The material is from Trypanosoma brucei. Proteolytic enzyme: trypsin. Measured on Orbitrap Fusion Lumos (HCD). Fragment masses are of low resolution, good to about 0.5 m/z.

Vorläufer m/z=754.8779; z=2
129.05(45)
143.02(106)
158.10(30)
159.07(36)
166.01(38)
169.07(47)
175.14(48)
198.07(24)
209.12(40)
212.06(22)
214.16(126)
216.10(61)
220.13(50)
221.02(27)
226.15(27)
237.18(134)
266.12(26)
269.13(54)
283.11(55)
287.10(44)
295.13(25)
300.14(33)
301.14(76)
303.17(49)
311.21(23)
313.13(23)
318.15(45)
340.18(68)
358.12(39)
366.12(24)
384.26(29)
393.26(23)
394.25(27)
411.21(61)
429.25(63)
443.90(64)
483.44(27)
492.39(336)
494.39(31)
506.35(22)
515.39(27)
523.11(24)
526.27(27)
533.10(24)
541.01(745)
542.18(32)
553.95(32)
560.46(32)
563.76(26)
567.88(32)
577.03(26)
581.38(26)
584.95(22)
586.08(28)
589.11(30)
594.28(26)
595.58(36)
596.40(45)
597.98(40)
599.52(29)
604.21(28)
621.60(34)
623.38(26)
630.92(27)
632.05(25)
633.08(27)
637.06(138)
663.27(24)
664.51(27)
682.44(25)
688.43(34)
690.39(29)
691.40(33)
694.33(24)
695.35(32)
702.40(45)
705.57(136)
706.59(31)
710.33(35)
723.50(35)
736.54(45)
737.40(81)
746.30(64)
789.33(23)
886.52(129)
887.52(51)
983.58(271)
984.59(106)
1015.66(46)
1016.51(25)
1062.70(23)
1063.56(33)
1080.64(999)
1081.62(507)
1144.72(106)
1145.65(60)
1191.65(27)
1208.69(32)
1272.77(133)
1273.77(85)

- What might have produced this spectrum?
  AAASQPPPTQQEQR, near certain

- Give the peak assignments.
  - y1, 175.14
- y2, 303.17
- y4, 560.46
- y5, 688.43
- y6, 789.33
- y7, 886.52
- y8, 983.58
- y8^2, 492.39
- y9, 1080.64
- y9^2, 541.01
- y10, 1208.69
- b2, 143.02
- b3, 214.16
- b4, 301.14
- b5, 429.25
- b6, 526.27
- b7, 623.38
- y1-NH3, 158.10
- y9-NH3, 1063.56
- y10-NH3, 1191.65
- b4-H2O, 283.11
- b5-H2O, 411.21
- b8-H2O, 702.40
- y7 M+1, 887.52
- y8 M+1, 984.59
- y9 M+1, 1081.62

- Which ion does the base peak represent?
  The m/z 1080.64 peak is y9, meaning the last 9 residues (PPPTQQEQR), charge 1+.

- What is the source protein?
  NADH dehydrogenase [ubiquinone] flavoprotein 1, mitochondrial (Tb05.29K2.470, Q57VW8), residues 17 to 30.